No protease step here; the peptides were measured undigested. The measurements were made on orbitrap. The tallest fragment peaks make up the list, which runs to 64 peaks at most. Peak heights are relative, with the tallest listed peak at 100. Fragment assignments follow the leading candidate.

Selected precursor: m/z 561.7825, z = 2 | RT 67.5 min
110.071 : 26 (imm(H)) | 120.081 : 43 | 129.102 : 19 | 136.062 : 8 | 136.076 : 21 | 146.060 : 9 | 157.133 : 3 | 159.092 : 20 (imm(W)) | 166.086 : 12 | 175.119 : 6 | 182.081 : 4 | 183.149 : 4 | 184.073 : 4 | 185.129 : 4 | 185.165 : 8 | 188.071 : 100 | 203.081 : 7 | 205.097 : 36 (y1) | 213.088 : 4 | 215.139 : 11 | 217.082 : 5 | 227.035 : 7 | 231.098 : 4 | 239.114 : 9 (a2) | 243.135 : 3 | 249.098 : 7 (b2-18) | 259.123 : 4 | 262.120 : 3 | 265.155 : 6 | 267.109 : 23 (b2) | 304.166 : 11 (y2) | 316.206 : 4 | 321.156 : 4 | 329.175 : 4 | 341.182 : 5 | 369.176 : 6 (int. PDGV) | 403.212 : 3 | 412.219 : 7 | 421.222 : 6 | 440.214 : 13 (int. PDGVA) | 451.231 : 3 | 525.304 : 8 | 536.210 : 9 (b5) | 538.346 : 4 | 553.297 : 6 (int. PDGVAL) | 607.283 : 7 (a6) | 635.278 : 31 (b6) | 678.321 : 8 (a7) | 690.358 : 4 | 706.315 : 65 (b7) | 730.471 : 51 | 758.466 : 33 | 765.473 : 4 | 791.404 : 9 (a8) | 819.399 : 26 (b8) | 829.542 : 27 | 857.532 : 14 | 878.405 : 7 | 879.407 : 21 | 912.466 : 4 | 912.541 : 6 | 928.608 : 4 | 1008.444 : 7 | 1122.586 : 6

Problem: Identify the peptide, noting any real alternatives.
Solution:
1. HEPDGVALVW [0.99]

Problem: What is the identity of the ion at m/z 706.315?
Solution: The peak at m/z 706.315 is the ion b7, which here means the first 7 residues (HEPDGVA), charge 1+.

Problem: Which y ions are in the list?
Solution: y1 and y2.

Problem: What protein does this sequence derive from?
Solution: Cytoplasmic dynein 1 intermediate chain 2 (DYNC1I2, Q13409), residues 307 to 316; number of other genes with the same peptide: 1.

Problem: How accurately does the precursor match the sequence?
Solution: From the calculated m/z, 561.7826, an error of -0.1 ppm follows.